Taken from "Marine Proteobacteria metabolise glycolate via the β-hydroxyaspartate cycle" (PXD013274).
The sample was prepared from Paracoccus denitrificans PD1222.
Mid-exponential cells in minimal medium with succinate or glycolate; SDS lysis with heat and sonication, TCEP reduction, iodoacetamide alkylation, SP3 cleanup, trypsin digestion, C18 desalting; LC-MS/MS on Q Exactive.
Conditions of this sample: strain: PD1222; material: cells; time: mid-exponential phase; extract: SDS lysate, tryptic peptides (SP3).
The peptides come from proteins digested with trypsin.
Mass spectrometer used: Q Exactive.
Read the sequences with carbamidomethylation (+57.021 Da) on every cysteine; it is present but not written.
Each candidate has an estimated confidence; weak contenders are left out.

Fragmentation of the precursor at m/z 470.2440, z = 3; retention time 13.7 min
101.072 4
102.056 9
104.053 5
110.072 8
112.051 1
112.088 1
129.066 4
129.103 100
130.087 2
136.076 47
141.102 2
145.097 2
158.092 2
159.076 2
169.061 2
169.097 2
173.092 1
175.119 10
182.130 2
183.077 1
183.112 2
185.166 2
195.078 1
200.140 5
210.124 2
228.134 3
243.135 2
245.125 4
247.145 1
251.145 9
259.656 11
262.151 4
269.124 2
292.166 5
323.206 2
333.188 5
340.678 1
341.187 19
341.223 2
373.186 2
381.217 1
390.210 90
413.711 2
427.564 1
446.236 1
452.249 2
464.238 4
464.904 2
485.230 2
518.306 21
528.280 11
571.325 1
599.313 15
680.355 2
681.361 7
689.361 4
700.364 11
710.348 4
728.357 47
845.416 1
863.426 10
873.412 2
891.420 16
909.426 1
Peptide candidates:
1. ERLEAEYKGASR, 0.99
Calculated mass: 1407.7106 Da
Precursor mass error: -0.3 ppm
Explained intensity: 68%
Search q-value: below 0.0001
Taxon: Paracoccus denitrificans
Precursor neutral mass: 1407.710 Da
Order not shown by the fragments: E1-E4
Fragment assignments: 101.072 [internal-GA-CO] | 102.056 [a1+] | 112.088 [R-NH3 immonium] | 129.066 [internal-GA] | 136.076 [Y immonium] | 158.092 [y1-NH3+] | 159.076 [internal-AS] | 175.119 [y1+] | 243.135 [internal-LE] | 245.125 [y2-NH3+] | 251.145 [y5-NH3++] | 259.656 [y5++] | 262.151 [y2+] | 269.124 [b2-NH3+] | 292.166 [internal-YK] | 333.188 [y3+] | 341.187 [y6++] | 373.186 [y4-NH3+] | 390.210 [y4+] | 464.238 [precursor-H2O+++] | 518.306 [y5+] | 528.280 [b4+] | 599.313 [b5+] | 700.364 [a6+] | 710.348 [b6-H2O+] | 728.357 [b6+] | 863.426 [a7+] | 873.412 [b7-H2O+] | 891.420 [b7+]